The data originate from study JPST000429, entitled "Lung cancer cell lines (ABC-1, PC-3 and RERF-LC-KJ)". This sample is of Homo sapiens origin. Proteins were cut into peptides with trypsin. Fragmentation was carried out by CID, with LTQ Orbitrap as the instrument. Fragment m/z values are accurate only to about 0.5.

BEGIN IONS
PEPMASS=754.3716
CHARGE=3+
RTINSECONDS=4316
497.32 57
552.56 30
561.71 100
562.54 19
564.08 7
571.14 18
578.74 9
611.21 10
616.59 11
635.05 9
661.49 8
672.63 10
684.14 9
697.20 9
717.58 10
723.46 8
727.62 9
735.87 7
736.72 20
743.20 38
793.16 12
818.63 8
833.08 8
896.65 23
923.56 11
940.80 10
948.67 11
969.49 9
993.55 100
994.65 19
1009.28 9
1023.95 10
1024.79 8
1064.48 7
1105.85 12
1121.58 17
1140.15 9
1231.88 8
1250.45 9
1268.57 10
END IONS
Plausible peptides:
- LNATNIELATVQPGQNFHM[Oxidation]F, highly likely
Matched intensity: 56%; Backbone bonds with an ion: 7 of 19; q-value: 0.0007; Protein: Proteasome subunit alpha type-5 (PSMA5, P28066); Organism: Homo sapiens; Stretches of unproven order: L1-L8, G14-N16, F17-F20
Peak labels:
- 497.32: y8++ or b5-NH3
- 561.71: y9++ or b11-H2O++
- 571.14: b11++
- 611.21: y10++
- 635.05: b12++
- 661.49: y11++
- 697.20: y12++
- 833.08: b16++
- 896.65: y7
- 923.56: b9-NH3
- 940.80: b9
- 993.55: y8
- 994.65: y8 13C
- 1121.58: y9